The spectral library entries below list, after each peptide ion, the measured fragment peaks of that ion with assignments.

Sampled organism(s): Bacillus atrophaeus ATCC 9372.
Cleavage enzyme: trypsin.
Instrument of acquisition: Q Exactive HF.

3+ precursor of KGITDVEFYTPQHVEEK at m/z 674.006
(147.112 : 71) <y1>
(171.078 : 34)
(171.112 : 33) <int(GI)>
(173.128 : 94)
(175.119 : 45)
(182.044 : 80)
(201.122 : 70)
(226.117 : 60) <int(PQ)>
(230.111 : 50)
(237.132 : 38) <int(HV)>
(240.133 : 32)
(246.042 : 26)
(258.145 : 158) <b5^2+>
(263.071 : 63)
(265.118 : 45) <int(YT)>
(276.154 : 107) <y2>
(283.142 : 28) <int(FY-28)>
(299.204 : 37) <b3>
(303.474 : 30)
(311.138 : 35) <int(FY)>
(332.088 : 54)
(344.142 : 34) <int(DVE)>
(350.099 : 35)
(363.175 : 61) <int(PQH)>
(372.195 : 26) <b7^2+>
(387.186 : 89) <y3-18>
(393.188 : 34)
(405.192 : 57) <y3>
(416.202 : 59)
(433.722 : 348) <y7^2+>
(445.662 : 28)
(446.236 : 71)
(458.265 : 27)
(462.243 : 105) <int(PQHV)>
(484.245 : 103) <y8^2+>
(494.788 : 120)
(504.264 : 119) <y4>
(515.279 : 80) <b5>
(563.288 : 39)
(577.790 : 42) <b10^2+>
(591.285 : 93) <int(PQHVE)>
(592.267 : 44)
(614.347 : 152) <b6>
(629.838 : 28)
(630.298 : 27) <y10-18^2+>
(638.339 : 34)
(641.322 : 248) <y5>
(668.003 : 51) <p-18^3+>
(668.331 : 96) <p-17^3+>
(692.332 : 37)
(720.325 : 86) <int(PQHVEE)>
(723.391 : 117)
(725.386 : 39) <b7-18>
(726.366 : 58) <b7-17>
(738.332 : 52)
(743.392 : 383) <b7>
(745.382 : 31)
(752.359 : 52) <y6-17>
(759.370 : 39)
(769.383 : 47) <y6>
(779.367 : 43)
(780.910 : 222)
(808.407 : 41) <b14^2+>
(837.450 : 40)
(837.949 : 72)
(848.415 : 79) <y7-18>
(861.404 : 32) <y14^2+>
(862.449 : 43)
(866.436 : 1000) <y7>
(871.944 : 33)
(872.449 : 70) <b8-18>
(873.432 : 102) <b8-17>
(880.966 : 228)
(890.460 : 632) <b8>
(937.448 : 47) <b16^2+>
(967.476 : 248) <y8>
(1020.501 : 48)
(1053.524 : 265) <b9>
(1112.522 : 47) <y9-18>
(1118.551 : 40)
(1130.546 : 129) <y9>
(1131.533 : 91)
(1136.560 : 40) <b10-18>
(1149.547 : 31)
(1154.561 : 110) <b10>
(1277.611 : 63) <y10>
(1379.666 : 41) <b12>
(1406.642 : 46) <y11>
Probability correct: 0.99